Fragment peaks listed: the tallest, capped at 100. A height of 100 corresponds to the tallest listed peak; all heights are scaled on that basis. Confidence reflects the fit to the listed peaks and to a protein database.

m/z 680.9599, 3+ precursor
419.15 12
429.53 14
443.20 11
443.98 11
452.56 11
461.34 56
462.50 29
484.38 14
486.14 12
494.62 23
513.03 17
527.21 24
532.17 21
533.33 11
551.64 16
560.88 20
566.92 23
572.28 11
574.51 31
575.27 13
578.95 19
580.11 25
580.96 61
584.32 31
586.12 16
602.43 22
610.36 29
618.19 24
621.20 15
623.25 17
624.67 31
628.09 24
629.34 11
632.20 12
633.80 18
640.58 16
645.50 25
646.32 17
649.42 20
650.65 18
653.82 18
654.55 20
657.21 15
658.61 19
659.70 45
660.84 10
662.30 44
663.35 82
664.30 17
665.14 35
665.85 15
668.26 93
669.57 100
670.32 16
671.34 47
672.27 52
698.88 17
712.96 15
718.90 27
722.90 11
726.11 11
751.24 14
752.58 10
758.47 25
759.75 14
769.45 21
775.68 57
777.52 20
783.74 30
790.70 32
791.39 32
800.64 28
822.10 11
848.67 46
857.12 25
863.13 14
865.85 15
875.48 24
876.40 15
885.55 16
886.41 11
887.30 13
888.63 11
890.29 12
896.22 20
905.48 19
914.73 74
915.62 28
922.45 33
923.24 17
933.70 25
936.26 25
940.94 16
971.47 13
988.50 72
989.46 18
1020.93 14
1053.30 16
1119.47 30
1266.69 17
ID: PFISEGEDLMM(+15.99)ENADNGR
ID confidence: 85%
Not ruled out: none close
PTMs: oxidation on M11
Chemical formula: C83H129N23O33S2
Precursor neutral mass: 2039.858 Da
Order taken from the database: P1-E5, G6-D8, E12-N13, N16-R18
Explained peaks: 461.34 -> y4, 532.17 -> y5, 775.68 -> y7, 922.45 -> y8, 527.21 -> y9 2+, 574.51 -> b5, 875.48 -> b8, 988.50 -> b9, 1119.47 -> b10, 1266.69 -> b11, 848.67 -> b15 2+, 905.48 -> b16 2+ or y8-NH3, 876.40 -> b8 isotope, 989.46 -> b9 isotope

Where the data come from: The sample comes from Ceratopteris richardii. Conditions of this sample: run type: fraction series; material: frond extract; extract: native extract, size exclusion chromatography. Proteins were cut into peptides with trypsin. Spectra were acquired on Orbitrap Fusion. Low-resolution MS/MS; allow 0.5 m/z on fragment masses.